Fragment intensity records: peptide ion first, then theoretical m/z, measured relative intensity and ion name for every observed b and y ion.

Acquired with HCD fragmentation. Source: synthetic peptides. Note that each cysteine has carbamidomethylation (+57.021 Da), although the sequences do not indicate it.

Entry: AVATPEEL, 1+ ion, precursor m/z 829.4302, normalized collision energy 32
132.102 5 y1
171.113 23 b2
242.150 21 b3
261.145 7 y2
343.198 10 b4
390.187 3 y3
487.240 100 y4
588.288 12 y5
698.336 2 b7

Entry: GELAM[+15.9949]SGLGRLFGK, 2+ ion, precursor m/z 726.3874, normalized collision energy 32
147.113 13 y1
187.071 32 b2
204.134 35 y2
300.155 64 b3
351.203 20 y3
371.193 26 b4
464.287 7 y4
467.777 6 y9++
494.748 4 b10++
518.228 5 b5
541.295 23 y10++
576.813 36 y11++
605.260 1 b6
620.388 7 y5
633.355 36 y12++
677.409 42 y6
697.877 4 y13++
790.493 16 y7
847.515 51 y8
934.547 100 y9
988.488 6 b10
1081.582 39 y10
1101.572 9 b11
1152.619 23 y11
1248.641 12 b12
1265.703 3 y12
1305.662 5 b13

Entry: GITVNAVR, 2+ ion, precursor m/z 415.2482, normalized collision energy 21
171.113 24 b2
175.119 4 y1
272.160 13 b3
274.187 3 y2
279.672 1 y5++
330.195 20 y6++
345.224 6 y3
371.229 1 b4
459.267 62 y4
558.336 30 y5
659.383 100 y6

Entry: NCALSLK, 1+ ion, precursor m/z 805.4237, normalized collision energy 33
147.113 12 y1
260.197 10 y2
275.081 70 b2
346.118 100 b3
347.229 42 y3
459.202 24 b4
460.313 22 y4
531.350 19 y5
546.234 20 b5
659.318 4 b6
691.381 5 y6

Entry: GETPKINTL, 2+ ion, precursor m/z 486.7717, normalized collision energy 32
132.102 45 y1
187.071 100 b2
233.150 28 y2
288.119 19 b3
343.216 14 y6++
347.193 3 y3
513.267 6 b5
588.372 12 y5
626.351 8 b6
685.424 71 y6
740.394 20 b7
786.472 25 y7
841.441 14 b8

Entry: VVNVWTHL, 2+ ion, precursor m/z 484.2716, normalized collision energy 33
132.102 52 y1
199.144 48 b2
269.161 100 y2
313.187 29 b3
370.208 57 y3
385.203 4 y6++
556.288 51 y4
655.356 18 y5
769.399 80 y6
868.468 13 y7

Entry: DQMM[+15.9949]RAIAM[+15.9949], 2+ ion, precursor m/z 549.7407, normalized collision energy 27
166.053 91 y1
237.090 100 y2
244.093 44 b2
339.639 2 b5++
350.174 5 y3
375.157 8 b6++
421.212 2 y4
428.198 7 y7++
431.699 2 b7++
467.218 5 b8++
492.227 2 y8++
577.313 13 y5
678.270 4 b5
724.348 25 y6
749.307 19 b6
855.389 59 y7
862.391 85 b7
933.428 56 b8

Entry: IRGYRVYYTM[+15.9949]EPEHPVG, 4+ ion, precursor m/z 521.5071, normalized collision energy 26
175.108 9 y2
249.154 6 b6+++
272.160 21 y3
318.161 33 y6++
323.693 3 b5++
409.219 11 y4
440.557 11 b10+++
454.759 14 b7++
483.571 4 b11+++
536.290 32 b8++
538.262 5 y5
586.814 69 b9++
604.623 16 b14+++
605.279 9 y15+++
635.315 100 y6
660.332 88 b10++
669.996 8 b16+++
724.853 36 b11++
764.357 14 y7
837.901 4 b13++